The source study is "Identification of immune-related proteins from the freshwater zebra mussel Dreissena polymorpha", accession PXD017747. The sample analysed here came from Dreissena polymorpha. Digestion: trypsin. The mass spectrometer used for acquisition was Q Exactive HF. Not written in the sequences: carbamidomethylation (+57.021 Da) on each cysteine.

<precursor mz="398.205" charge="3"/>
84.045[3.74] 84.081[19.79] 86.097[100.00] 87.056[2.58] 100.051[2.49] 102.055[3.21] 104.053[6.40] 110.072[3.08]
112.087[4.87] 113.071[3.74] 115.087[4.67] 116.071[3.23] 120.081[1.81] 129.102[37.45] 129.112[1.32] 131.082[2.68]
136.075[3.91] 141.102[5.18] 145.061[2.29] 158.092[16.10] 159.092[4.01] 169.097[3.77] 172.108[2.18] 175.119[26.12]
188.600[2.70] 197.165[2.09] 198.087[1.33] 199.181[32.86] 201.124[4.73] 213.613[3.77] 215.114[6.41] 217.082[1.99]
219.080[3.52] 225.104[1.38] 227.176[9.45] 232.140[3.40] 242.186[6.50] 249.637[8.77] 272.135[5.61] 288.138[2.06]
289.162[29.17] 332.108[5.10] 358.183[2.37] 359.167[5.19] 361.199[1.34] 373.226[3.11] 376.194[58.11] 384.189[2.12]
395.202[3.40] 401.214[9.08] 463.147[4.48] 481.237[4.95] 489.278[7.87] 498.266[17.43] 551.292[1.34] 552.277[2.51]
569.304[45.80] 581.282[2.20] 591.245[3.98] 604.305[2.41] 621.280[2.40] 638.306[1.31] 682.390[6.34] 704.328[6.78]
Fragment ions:
imm(E-H2O): 84.045
imm(K-NH3): 84.081
imm(L/I): 86.097
imm(E): 102.055
imm(M): 104.053
imm(R-NH3): 112.087
imm(R): 129.112
internal SG: 145.061
y1-NH3: 158.092
y1: 175.119
y4^2: 188.600
internal LS: 201.124
y2-NH3: 215.114
internal SE: 217.082
internal MS: 219.080
y2: 232.140
b2: 242.186
y3-NH3: 272.135
y3: 289.162
internal SED: 332.108
y4-H2O: 358.183
y4-NH3: 359.167
b3: 373.226
y4: 376.194
internal MSED: 463.147
b9^2: 481.237
y5: 489.278
y6: 604.305
b6: 704.328
First choice: LKMSEDLSGGR
Confidence: secure
Formula: C48H85N15O18S
Calculated monoisotopic mass: 1191.5918 Da
Matched intensity: 59%
Cleavages seen: 8 of 10
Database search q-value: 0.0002
Organism: Dreissena polymorpha
Residues the ladder does not order: L1-K2, S4-E5